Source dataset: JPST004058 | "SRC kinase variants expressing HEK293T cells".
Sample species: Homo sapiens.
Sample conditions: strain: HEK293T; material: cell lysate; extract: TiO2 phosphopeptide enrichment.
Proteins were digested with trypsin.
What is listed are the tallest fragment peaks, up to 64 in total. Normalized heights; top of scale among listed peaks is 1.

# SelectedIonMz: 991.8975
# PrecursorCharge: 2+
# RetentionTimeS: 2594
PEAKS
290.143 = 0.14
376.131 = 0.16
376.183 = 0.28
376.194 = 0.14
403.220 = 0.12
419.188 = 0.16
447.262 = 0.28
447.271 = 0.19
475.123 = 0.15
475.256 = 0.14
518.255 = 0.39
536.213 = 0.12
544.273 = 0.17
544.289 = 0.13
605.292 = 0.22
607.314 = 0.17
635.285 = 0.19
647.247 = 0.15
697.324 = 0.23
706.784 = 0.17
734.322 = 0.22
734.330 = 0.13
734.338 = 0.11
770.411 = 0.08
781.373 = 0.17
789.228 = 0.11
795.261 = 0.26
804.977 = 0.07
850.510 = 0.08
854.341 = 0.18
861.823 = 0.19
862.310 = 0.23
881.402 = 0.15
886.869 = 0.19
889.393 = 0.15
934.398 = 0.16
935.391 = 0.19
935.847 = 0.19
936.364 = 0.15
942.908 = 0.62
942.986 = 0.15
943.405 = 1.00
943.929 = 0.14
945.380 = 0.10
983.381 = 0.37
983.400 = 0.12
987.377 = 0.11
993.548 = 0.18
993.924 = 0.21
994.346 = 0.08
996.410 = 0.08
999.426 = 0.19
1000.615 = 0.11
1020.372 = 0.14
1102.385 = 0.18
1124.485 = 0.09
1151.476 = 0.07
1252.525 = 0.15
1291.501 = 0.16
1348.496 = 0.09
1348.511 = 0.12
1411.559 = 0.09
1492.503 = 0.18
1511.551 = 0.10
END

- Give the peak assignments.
  290.143 y2+
518.255 y4+
605.292 y5+
734.330 y6+
881.402 y7+
996.410 y8+
1124.485 y9+
1291.501 y10+
1348.511 y11+
861.823 y14++
376.183 b3+
475.256 b4+
635.285 b5+
987.377 b8+
1102.385 b9+
889.393 b8-H3PO4+
1151.476 b10-H3PO4+
447.262 a4+
942.908 prec-H3PO4++
983.381 prec-NH3++
943.405 prec-H3PO4++ isotope

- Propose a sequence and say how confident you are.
    LFDVC[+57.0215]GS[+79.9663]QDFESDLDR (confidence 99%)